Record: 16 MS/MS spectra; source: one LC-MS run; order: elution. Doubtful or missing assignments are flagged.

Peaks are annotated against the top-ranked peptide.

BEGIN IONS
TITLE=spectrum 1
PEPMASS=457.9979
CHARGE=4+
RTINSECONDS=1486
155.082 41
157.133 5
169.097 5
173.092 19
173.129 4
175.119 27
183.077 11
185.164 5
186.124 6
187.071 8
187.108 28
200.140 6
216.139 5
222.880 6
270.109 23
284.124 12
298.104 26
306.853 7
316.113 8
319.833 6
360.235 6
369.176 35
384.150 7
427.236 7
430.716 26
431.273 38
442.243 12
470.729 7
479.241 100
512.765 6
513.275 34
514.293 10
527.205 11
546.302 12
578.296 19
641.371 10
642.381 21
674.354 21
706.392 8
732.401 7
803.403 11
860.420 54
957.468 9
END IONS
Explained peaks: nothing assigned
Peptide candidates: unidentified

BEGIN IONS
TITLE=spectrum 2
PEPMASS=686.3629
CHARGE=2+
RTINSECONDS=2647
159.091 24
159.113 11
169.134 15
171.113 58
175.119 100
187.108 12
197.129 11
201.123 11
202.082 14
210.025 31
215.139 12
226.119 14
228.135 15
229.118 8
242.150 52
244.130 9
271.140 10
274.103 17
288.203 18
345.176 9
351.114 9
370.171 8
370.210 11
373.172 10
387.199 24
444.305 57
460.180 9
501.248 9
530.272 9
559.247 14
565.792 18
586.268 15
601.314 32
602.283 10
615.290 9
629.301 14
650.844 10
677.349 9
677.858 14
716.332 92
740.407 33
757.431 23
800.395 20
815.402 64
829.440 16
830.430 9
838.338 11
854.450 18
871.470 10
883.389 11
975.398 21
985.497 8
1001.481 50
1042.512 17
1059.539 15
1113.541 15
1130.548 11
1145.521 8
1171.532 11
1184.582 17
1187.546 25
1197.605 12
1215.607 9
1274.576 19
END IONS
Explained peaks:
y_1 +R 175.12
y_3 +VR[Methyl] 444.31
y_6 +PTD 757.43
y_7 +N 871.47
y_9 +GM 1059.54
y_9++ 530.27
y_10++ +A 565.79
y_11++ +A 601.31
y_12++ +V 650.84
b_2 +AV 171.11
b_3 +A 242.15
b_5 +AG 370.21
b_6 +M 501.25
b_7 +N 615.29
b_12 1197.61
y_6-NH3 740.41
y_7-NH3 854.45
y_8-NH3 985.50
y_9-NH3 1042.51
y_10-NH3 1113.54
y_11-NH3 1184.58
Peptide candidates: {"AVAAGMNPTDVR[Methyl]R": "85%", "none of these": "15%"}

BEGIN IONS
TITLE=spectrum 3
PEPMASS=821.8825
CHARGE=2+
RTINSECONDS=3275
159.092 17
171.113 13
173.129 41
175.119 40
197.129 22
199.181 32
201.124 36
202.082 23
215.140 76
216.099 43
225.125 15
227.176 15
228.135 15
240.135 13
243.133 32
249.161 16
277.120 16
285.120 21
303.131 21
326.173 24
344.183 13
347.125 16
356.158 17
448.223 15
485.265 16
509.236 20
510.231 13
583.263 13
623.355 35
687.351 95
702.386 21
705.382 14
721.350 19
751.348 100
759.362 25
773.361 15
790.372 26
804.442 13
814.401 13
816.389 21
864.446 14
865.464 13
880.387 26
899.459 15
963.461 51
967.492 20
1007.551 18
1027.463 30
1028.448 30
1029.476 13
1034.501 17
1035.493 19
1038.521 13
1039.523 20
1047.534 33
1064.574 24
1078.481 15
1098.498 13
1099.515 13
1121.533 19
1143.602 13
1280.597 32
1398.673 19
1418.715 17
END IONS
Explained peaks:
y_5 583.26
y_7 +PA 751.35
y_8 +E 880.39
y_9 +F 1027.46
y_10 +A 1098.50
b_2 +EI 243.13
b_3 +T 344.18
y_2-NH3 201.12
y_7-CH4SO 687.35
y_8-CH4SO 816.39
y_9-CH4SO 963.46
y_10-CH4SO 1034.50
y_11-CH4SO 1121.53
b_2-H2O 225.13
b_3-H2O 326.17
a_2 215.14
TNS-H2O internal 285.12
TNS internal 303.13
Peptide candidates: {"EITNSAFEPASMM[Oxidation]AK": "60%", "EITNSAFEPASM[Oxidation]MAK": "40%"}
The peaks do not settle the modification site.

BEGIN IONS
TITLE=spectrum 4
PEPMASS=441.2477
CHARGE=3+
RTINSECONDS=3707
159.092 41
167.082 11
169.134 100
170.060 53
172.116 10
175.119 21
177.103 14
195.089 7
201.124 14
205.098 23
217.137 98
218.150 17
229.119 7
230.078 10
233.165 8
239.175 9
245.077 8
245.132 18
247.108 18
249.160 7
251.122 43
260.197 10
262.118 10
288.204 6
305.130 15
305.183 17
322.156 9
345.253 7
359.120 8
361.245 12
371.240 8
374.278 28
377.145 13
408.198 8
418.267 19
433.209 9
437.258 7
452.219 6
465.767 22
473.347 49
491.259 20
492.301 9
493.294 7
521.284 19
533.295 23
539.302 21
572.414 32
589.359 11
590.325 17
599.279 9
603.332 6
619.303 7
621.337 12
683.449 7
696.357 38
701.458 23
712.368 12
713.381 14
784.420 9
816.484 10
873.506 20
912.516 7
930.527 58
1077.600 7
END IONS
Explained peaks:
y_2 +AK 218.15
y_4 +LK[Methyl] 473.35
y_5 +V 572.41
y_6 +E 701.46
y_7 +D 816.48
y_8 +G 873.51
y_8++ 437.26
y_9 +G 930.53
y_9++ 465.77
y_10 +F 1077.60
y_10++ 539.30
b_2 +IM 245.13
y_2-NH3 201.12
y_6-H2O 683.45
y_9-H2O 912.52
a_2 217.14
GGD internal 230.08
FGG internal 262.12
GGDE internal 359.12
FGGD internal 377.15
Peptide candidates: {"IMFGGDEVLK[Methyl]AK": "85%", "none of these": "15%"}

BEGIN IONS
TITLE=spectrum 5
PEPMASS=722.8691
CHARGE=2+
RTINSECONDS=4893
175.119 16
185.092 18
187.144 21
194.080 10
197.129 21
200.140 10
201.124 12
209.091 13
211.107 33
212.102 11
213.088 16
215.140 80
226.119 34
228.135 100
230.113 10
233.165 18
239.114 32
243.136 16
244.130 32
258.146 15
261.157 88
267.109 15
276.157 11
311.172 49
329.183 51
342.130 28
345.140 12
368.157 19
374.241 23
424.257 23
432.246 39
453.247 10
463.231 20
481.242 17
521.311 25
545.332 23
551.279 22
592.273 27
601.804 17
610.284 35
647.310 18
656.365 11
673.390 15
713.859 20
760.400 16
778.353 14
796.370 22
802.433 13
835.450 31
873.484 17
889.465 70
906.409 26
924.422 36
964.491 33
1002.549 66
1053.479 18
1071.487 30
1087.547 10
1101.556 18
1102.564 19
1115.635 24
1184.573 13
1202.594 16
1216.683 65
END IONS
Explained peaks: nothing assigned
Peptide candidates: no reliable match

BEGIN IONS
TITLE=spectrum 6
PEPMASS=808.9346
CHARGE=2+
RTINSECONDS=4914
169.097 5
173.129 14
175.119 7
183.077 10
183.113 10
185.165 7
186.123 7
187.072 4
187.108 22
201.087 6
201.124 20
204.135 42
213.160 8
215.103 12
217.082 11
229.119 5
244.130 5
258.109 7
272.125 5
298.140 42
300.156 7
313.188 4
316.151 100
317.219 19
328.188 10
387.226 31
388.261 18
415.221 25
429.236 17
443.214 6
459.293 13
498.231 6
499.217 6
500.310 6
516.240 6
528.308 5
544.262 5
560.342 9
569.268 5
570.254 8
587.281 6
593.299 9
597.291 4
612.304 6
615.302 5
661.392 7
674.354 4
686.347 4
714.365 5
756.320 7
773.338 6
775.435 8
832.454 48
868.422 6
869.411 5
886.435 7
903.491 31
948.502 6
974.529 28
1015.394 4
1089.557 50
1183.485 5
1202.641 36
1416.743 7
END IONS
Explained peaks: nothing assigned
Peptide candidates: no confident match

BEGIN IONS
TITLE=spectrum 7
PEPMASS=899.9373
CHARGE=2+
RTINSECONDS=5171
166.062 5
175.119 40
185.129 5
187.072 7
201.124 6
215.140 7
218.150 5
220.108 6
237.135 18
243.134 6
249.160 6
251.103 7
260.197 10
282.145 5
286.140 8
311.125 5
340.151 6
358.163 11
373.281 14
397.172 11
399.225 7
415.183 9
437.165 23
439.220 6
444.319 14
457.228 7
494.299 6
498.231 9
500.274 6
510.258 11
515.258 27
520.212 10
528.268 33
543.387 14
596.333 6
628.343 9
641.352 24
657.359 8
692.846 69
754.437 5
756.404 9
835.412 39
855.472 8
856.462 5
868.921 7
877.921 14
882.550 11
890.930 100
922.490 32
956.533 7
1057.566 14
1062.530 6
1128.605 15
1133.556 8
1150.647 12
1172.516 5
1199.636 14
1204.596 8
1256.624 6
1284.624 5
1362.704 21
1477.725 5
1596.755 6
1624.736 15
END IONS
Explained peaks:
y_1 +R 175.12
y_5 515.26
y_6 +L 628.34
y_7 +Q 756.40
y_8 +V 855.47
y_10 +TT 1057.57
y_11 +A 1128.61
y_12 +A 1199.64
y_13 +Y 1362.70
y_16++ +GID[Cation:Na] 835.41
b_2 +EG 187.07
b_4 +ID[Cation:Na] 437.17
b_16 1624.74
y_5-NH3 498.23
b_3-H2O 282.15
a_16 1596.76
precursor-H2O++ 890.93
TV internal 201.12
Peptide candidates: {"EGIDYAATTVQLPGGER with a sodium ion in place of a proton (+21.982 Da); the site is not settled": "90%"}

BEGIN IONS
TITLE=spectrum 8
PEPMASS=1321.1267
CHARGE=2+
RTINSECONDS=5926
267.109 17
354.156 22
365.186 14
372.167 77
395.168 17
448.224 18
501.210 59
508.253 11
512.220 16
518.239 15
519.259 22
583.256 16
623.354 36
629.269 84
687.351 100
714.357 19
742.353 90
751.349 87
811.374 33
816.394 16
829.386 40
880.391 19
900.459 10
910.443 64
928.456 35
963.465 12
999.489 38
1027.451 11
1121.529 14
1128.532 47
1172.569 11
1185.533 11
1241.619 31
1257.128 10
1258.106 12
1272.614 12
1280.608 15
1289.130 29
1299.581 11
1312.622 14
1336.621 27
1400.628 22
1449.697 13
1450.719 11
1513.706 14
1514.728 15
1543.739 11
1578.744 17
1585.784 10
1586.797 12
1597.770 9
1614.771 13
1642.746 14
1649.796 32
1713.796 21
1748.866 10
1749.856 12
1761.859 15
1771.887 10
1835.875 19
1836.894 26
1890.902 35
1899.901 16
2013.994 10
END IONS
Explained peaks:
y_3 +M[Oxidation]AK 365.19
y_5 +SM 583.26
y_7 +PA 751.35
y_8 +E 880.39
y_9 +F 1027.45
y_11 +SA 1185.53
y_12 +N 1299.58
y_13 +T 1400.63
y_14 +I 1513.71
y_15 +E 1642.75
y_16 +A 1713.80
y_18 +SV 1899.90
b_3 +AFH[Oxidation] 372.17
b_4 +E 501.21
b_5 +Q 629.27
b_6 +L 742.35
b_7 +S 829.39
b_8 +V 928.46
b_9 +A 999.49
b_10 +E 1128.53
b_11 +I 1241.62
b_14 +TNS 1543.74
b_15 +A 1614.77
b_16 +F 1761.86
b_17 +E 1890.90
y_5-CH4SO 519.26
y_7-CH4SO 687.35
y_8-CH4SO 816.39
y_9-CH4SO 963.47
y_11-CH4SO 1121.53
y_13-CH4SO 1336.62
y_15-CH4SO 1578.74
y_16-CH4SO 1649.80
y_17-CH4SO 1748.87
b_3-H2O 354.16
b_7-H2O 811.37
b_8-H2O 910.44
a_6 714.36
a_8 900.46
y_17-CH4SO 13C 1749.86
Peptide candidates: {"AFH[Oxidation]EQLSVAEITNSAFEPASMM[Oxidation]AK": "70%", "none of these": "30%"}

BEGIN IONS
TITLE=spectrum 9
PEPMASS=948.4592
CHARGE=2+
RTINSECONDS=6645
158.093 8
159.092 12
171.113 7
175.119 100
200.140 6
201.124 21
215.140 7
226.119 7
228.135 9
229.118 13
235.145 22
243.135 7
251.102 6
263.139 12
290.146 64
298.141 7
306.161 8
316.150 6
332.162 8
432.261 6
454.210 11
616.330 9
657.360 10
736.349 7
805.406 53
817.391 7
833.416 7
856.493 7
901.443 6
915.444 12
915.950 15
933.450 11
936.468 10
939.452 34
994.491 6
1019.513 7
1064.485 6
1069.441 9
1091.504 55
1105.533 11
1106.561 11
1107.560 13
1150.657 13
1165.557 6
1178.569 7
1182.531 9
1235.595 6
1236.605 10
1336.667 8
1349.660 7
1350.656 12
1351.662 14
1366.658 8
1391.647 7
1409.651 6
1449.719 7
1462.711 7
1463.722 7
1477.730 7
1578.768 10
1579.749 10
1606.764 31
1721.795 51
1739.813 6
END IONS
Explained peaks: nothing assigned
Peptide candidates: unknown

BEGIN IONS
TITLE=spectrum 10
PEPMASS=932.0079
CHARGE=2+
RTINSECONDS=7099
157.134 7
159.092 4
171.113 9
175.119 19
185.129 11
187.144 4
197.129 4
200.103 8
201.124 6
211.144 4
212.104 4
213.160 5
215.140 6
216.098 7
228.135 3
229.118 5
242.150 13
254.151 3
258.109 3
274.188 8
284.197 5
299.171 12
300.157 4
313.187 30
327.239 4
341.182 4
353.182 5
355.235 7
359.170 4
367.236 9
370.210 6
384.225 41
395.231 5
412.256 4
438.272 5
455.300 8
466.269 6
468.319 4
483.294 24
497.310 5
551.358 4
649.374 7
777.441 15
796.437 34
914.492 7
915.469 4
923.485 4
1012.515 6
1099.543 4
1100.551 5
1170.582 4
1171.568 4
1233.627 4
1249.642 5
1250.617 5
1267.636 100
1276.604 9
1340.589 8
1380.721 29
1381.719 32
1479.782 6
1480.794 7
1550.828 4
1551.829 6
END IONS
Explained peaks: nothing assigned
Peptide candidates: no confident match

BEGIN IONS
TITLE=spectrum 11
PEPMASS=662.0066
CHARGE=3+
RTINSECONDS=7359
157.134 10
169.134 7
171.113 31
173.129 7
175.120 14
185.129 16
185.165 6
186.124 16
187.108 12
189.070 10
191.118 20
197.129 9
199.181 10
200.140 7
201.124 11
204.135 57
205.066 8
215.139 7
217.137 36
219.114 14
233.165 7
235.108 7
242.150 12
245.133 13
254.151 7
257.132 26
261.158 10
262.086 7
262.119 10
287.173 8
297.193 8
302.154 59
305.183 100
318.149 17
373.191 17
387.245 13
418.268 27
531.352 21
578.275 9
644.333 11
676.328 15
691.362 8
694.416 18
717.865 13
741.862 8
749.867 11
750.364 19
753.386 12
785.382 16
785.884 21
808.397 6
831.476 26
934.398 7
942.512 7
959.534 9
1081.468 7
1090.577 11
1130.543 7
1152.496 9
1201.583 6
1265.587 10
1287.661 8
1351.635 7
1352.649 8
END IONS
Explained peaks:
y_2 +GK 204.14
y_3 +T 305.18
y_4 +L 418.27
y_5 +L 531.35
y_6 +Y 694.42
y_7 +H 831.48
y_8 +Q 959.53
y_9 +M 1090.58
y_13++ 741.86
b_2 +LA 185.13
y_2-H2O 186.12
y_2-NH3 187.11
y_3-H2O 287.17
y_4-NH3++ 201.12
y_8-NH3 942.51
a_2 157.13
FGG internal 262.12
Peptide candidates: {"LAMIAFGGMMQHYLLTGK at M+2": "90%"}

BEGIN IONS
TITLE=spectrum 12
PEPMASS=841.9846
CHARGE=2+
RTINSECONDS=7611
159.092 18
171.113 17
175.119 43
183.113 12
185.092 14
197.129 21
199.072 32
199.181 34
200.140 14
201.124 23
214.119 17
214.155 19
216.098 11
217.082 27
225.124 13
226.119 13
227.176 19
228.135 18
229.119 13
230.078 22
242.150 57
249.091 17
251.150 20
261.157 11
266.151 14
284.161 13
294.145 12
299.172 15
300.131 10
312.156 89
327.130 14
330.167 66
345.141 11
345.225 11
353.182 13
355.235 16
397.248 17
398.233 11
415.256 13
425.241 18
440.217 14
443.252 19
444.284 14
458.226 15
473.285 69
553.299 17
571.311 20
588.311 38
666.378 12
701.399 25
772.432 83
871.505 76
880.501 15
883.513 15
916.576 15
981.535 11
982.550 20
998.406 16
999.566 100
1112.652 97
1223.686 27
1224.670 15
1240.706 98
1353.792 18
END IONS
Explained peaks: nothing assigned
Peptide candidates: unassigned

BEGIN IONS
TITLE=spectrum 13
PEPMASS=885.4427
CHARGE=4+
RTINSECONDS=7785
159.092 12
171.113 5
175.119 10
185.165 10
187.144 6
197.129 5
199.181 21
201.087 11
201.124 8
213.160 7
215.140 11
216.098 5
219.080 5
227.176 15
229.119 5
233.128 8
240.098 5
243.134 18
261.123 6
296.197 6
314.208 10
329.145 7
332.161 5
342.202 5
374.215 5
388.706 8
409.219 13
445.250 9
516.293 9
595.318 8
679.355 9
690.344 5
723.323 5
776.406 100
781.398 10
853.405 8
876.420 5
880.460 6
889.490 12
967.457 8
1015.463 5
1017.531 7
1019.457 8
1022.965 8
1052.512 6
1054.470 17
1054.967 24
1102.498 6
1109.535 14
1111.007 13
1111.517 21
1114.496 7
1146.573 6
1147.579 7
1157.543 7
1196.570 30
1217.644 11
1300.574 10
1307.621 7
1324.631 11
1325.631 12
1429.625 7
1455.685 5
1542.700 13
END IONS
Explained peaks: nothing assigned
Peptide candidates: no peptide assigned

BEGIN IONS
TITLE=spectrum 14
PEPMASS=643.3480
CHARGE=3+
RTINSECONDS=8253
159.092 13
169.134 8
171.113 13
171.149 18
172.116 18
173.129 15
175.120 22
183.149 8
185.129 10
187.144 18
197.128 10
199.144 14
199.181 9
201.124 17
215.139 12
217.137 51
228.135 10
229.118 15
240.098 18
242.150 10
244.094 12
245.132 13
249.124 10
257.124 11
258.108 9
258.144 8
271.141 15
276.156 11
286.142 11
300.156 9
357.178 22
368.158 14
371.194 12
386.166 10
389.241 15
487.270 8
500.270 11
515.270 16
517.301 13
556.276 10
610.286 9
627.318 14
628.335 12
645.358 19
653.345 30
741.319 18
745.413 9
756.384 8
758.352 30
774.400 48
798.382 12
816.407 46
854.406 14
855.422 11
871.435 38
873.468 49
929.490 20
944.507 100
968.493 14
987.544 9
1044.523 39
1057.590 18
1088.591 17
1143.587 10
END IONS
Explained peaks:
y_1 +R 175.12
b_2 +LG 171.11
b_3 +A 242.15
b_4 +D 357.18
Peptide candidates: {"LGADLEARDEELAAAARR at M+1": "40%", "none of these": "60%"}

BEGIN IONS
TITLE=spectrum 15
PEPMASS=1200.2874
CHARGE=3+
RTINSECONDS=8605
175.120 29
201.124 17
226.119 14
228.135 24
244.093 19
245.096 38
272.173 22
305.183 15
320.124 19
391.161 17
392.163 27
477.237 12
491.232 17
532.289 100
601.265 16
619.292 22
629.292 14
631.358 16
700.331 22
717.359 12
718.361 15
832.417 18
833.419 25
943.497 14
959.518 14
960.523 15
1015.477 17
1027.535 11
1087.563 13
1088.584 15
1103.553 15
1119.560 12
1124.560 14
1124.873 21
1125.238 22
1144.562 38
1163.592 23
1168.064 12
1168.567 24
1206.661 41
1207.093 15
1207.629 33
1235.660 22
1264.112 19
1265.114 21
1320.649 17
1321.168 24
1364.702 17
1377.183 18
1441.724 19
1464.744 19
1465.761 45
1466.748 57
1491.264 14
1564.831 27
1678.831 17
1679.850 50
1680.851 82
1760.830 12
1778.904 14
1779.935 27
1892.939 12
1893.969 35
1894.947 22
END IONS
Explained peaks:
y_3 +SAK 305.18
y_5 +GD 477.24
y_9 832.42
y_22++ 1163.59
y_23++ +S 1207.09
y_24++ +N 1264.11
y_25++ +L 1320.65
y_26++ +L 1377.18
y_27++ +Q[Deamidated] 1441.72
y_28++ +V 1491.26
y_31++ +PMF 1678.83
y_31+++ 1119.56
y_2-NH3 201.12
b_14-H2O 1465.76
b_14-NH3 1466.75
AGD internal 244.09
y_9 13C 833.42
Peptide candidates: {"GAIPMFVQ[Deamidated]LLNSPNDDVREQAVWALGNIAGDSAK at M+1": "80%", "GAIPMFVQLLNSPNDDVREQAVWALGNIAGDSAK at M+2": "5%", "none of these": "15%"}
The extra dalton could be deamidation or an isotope peak.

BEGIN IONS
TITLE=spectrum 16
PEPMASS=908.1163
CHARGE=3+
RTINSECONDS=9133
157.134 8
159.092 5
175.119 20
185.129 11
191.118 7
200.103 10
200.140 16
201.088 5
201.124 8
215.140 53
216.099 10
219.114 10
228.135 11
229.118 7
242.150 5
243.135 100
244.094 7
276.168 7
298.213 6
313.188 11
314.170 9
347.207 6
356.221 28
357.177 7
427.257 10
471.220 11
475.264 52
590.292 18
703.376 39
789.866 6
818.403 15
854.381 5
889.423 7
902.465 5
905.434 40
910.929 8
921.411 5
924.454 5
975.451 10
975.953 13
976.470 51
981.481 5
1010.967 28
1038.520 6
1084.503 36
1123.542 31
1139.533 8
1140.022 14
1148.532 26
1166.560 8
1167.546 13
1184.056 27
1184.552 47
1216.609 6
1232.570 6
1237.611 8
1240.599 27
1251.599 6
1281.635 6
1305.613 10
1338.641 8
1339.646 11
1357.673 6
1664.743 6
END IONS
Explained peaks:
y_1 +R 175.12
y_2 +T 276.17
y_3 +A 347.21
y_4 +Q 475.26
y_5 +D 590.29
y_6 +L 703.38
y_7 +D 818.40
y_8 +S 905.43
y_9 +A 976.47
y_10 +F 1123.54
y_11 +Q 1251.60
y_12 +S 1338.64
y_15++ +E[Cation:Na]AF 854.38
y_16++ +L 910.93
y_17++ +E 975.45
y_18++ +A 1010.97
y_19++ +F 1084.50
y_20++ +Q 1148.53
y_21++ +A 1184.06
y_22++ +L 1240.60
b_2 +LE 243.14
b_3 +L 356.22
b_4 +A 427.26
b_8 902.47
b_11 +LE[Cation:Na]A 1237.61
y_20-H2O++ 1139.53
y_20-NH3++ 1140.02
a_2 215.14
LA-CO internal 157.13
LA internal 185.13
FA-CO internal 191.12
AQ internal 200.10
AE internal 201.09
DL-CO internal 201.12
SQ internal 216.10
FA internal 219.11
DL internal 229.12
DQ internal 244.09
LAQ internal 313.19
ELA internal 314.17
LDQ internal 357.18
y_17++ 13C 975.95
y_21++ 13C 1184.55
y_12 13C 1339.65
Peptide candidates: {"LELAQFAELEAFSQFASDLDQATR + a sodium ion in place of a proton (+21.982 Da) (site open)": "90%"}

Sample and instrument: Peptides were generated by digestion with trypsin. Instrument used: Q Exactive.